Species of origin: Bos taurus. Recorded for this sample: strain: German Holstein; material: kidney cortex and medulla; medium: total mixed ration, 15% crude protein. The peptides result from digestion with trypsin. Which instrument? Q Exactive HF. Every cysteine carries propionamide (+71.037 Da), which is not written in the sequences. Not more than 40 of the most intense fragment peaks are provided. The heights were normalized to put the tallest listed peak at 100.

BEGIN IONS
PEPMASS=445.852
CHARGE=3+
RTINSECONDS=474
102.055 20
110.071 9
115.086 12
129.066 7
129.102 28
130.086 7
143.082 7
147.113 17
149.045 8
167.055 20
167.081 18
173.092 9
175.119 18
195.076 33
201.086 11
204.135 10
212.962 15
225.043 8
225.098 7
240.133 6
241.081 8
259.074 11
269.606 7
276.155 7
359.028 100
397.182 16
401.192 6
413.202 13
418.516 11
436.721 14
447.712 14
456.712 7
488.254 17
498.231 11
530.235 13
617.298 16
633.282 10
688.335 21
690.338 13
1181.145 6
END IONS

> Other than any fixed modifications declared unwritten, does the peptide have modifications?
Yes. Mods: oxidation on M2 and oxidation on M3.

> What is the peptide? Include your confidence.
{"EM[Oxidation]M[Oxidation]SHAEGQQR": 0.99}

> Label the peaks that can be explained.
175.119 y1
488.254 y4
617.298 y5
688.335 y6
413.202 y7^2
456.712 y8^2
530.235 y9^2
447.712 y8-H2O^2
498.231 y9-CH4SO^2
259.074 b2-H2O
102.055 a1
110.071 immonium H

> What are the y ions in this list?
y1, y4, y5, y6, y7, y8 and y9.

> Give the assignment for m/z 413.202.
What appears at m/z 413.202 is y7^2, namely the last 7 residues (HAEGQQR), charge 2+.